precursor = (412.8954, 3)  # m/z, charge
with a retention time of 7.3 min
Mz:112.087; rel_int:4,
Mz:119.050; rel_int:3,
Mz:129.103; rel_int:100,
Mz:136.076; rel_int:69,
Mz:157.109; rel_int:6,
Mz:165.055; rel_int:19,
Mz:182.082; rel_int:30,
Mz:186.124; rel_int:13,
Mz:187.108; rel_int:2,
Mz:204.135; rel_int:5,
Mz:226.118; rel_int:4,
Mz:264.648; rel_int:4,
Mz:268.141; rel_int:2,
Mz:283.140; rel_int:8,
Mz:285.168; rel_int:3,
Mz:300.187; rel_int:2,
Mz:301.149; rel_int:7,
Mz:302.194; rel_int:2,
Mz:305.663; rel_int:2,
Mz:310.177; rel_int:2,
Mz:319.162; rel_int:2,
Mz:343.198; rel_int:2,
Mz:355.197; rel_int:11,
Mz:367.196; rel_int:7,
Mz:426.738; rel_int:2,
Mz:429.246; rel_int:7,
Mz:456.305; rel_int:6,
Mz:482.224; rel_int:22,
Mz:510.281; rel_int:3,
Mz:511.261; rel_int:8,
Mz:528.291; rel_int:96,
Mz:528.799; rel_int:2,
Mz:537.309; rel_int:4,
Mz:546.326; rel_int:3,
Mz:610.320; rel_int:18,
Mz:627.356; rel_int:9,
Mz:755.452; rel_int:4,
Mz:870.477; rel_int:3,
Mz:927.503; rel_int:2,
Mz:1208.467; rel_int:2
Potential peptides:
#1 RQKDVKDGKY (confidence 99%)
Modifications: none | Mass error: +1.7 ppm | Bond coverage: 7 of 9 | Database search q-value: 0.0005 | Protein match: Small ribosomal subunit protein uS13 (RPS18, P62269) | Taxon: Homo sapiens | Residues the ladder does not order: R1-Q2, K3-D4
Peak annotations:
112.087 → Imm-R-NH3
136.076 → Imm-Y
182.082 → y1
186.124 → internal-GK
264.648 → b4++
268.141 → b2-NH3
285.168 → b2
301.149 → internal-KDG
305.663 → y5++
310.177 → y2
343.198 → internal-KDV
355.197 → y6++
367.196 → y3
426.738 → b7-H2O++
429.246 → internal-KDGK
482.224 → y4
510.281 → b4-H2O
511.261 → b4-NH3
528.291 → b4
610.320 → y5
627.356 → b5
755.452 → b6
870.477 → b7
927.503 → b8

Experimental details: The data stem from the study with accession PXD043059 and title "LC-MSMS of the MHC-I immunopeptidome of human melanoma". The sample material stems from Homo sapiens. There was no protease digestion in this experiment. Mass spectrometer: orbitrap.